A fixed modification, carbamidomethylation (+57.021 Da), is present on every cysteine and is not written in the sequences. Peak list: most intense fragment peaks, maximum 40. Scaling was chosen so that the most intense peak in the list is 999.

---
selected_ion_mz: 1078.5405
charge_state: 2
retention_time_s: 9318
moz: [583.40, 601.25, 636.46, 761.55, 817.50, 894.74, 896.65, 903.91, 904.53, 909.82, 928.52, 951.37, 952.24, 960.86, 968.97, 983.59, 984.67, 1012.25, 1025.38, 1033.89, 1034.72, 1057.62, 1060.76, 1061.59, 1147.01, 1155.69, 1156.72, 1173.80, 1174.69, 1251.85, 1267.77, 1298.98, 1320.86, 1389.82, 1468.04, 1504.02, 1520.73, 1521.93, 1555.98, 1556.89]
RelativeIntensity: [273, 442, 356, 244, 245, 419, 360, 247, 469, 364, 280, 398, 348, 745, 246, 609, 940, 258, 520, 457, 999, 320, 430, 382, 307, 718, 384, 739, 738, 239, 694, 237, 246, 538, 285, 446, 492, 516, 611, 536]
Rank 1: TADVTLSQEDISFIDK[Carbamyl]LFA (toss-up)
Identified fragments:
m/z 583.40: b_6-H2O
m/z 601.25: b_6
m/z 636.46: y_5
m/z 896.65: y_7
m/z 928.52: b_9-NH3
m/z 960.86: b_17(2+)
m/z 983.59: y_8
m/z 1060.76: b_10
m/z 1155.69: b_11-H2O
m/z 1156.72: b_11-H2O 13C
m/z 1173.80: b_11
m/z 1389.82: b_13-H2O
m/z 1520.73: b_14
m/z 1555.98: y_13
m/z 1556.89: y_13 13C

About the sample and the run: Taxon: Bacillus subtilis subsp. subtilis str. 168. Sample details: strain: 168 trp+; material: cells; extract: Lys-C digest; method: LTQ Orbitrap Elite, CID. Fragmentation technique: CID. Low-resolution MS/MS; allow 0.5 m/z on fragment masses.